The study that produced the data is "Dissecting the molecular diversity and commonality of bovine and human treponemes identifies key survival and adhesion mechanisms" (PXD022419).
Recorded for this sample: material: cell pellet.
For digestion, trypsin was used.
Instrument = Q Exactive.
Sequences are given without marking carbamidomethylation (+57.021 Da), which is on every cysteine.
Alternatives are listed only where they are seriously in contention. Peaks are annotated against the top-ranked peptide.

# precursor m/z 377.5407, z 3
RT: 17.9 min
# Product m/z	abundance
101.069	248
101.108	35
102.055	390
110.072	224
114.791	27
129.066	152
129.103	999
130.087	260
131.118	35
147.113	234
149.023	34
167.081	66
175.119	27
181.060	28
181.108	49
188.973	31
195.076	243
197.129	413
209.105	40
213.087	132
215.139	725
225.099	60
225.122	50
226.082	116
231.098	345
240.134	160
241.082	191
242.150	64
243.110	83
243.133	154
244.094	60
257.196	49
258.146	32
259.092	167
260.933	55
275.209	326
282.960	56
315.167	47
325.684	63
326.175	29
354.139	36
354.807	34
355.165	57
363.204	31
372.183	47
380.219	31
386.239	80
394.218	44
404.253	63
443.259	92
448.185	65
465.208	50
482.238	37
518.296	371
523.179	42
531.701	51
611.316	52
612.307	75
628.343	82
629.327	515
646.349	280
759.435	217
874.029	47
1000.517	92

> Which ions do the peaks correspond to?
147.113: y1+ +K; 275.209: y2+ +K; 404.253: y3+ +E; 518.296: y4+ +N; 646.349: y5+ +Q; 759.435: y6+ +I; 380.219: y6++; 243.133: b2+ +IE; 372.183: b3+ +E; 129.103: y1-H2O+; 130.087: y1-NH3+; 257.196: y2-H2O+; 386.239: y3-H2O+; 628.343: y5-H2O+; 629.327: y5-NH3+; 315.167: y5-NH3++; 225.122: b2-H2O+; 215.139: a2+; 101.069: immonium Q; 101.108: immonium K; 102.055: immonium E

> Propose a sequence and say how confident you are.
IEEIQNEKK, probability 99%